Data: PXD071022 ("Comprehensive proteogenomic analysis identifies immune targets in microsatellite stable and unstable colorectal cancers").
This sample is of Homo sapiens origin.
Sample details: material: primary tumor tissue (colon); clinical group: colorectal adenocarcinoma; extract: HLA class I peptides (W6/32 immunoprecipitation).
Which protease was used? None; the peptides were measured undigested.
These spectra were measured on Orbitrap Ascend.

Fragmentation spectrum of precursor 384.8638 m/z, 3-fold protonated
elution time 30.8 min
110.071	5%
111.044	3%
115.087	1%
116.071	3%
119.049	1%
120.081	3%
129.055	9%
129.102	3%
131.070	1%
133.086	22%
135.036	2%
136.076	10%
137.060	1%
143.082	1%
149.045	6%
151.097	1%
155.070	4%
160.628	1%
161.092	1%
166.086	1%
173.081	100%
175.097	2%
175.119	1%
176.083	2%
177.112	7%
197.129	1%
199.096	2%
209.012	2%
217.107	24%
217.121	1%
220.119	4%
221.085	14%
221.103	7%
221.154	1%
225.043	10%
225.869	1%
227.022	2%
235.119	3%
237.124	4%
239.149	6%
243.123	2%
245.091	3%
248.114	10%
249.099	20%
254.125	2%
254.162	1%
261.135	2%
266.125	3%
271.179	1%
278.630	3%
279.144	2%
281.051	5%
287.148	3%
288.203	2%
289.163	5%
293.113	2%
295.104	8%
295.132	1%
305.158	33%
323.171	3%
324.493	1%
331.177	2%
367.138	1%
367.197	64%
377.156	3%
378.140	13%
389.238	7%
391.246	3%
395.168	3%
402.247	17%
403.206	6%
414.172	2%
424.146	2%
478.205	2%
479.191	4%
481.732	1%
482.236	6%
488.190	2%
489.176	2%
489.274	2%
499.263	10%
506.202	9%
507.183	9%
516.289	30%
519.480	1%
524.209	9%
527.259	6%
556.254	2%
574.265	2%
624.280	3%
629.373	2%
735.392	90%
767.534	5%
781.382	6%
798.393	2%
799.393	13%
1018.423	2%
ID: QHEELNNRI
Estimated confidence: 0.99
Formula: C47H77N17O17
Precursor error: +1.1 ppm
Protein's organism: Homo sapiens
Fragment annotation: imm(H) = 110.07, b2-H2O = 248.11, b2-NH3 = 249.10, b2 = 266.13, y2-NH3 = 271.18, y2 = 288.20, b3-H2O = 377.16, b3-NH3 = 378.14, b3 = 395.17, y3 = 402.25, y4-NH3 = 499.26, b4-H2O = 506.20, b4-NH3 = 507.18, y4 = 516.29, b4 = 524.21, y5 = 629.37